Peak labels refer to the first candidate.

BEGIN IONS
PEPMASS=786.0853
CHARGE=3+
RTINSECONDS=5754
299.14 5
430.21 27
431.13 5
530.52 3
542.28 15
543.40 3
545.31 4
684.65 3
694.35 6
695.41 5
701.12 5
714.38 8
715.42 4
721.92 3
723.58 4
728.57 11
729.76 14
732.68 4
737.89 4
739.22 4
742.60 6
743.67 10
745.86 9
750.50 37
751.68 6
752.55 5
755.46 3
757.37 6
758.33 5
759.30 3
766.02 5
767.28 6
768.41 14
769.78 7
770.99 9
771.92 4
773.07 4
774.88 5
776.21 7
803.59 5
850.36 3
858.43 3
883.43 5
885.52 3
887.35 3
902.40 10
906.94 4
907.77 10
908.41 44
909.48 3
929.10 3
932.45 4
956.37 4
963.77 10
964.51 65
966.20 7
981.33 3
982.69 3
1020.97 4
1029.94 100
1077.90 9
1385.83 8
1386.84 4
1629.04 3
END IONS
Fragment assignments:
430.21  y4
545.31  y5 +D
757.37  y7 +VL
885.52  y8 +K
908.41  y17++
1029.94  y20++ +GAD
729.76  y21+++ +K
299.14  b2 +(+57.02)-LK
542.28  b5 +GAD
768.41  b7 +PE
883.43  b8 +D
963.77  b18++
728.57  y14-H2O++
750.50  b7-H2O
431.13  y4 iso1
543.40  b5 iso1
751.68  b7-H2O iso1
Shortlist:
* (+57.02)-LKGADPEDVITGAFKVLDPEGK | 25%
* LK(+57.02)GADPEDVITGAFKVLDPEGK | 15%
The peaks do not settle the modification site.
Precursor neutral mass: 2355.234 Da

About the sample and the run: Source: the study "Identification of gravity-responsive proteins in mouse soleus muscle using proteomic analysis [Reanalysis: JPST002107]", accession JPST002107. The sample material stems from Mus musculus. The enzyme used for digestion was trypsin. Measured on LTQ Orbitrap Elite (CID). The fragment scans are low resolution (about ±0.5 m/z).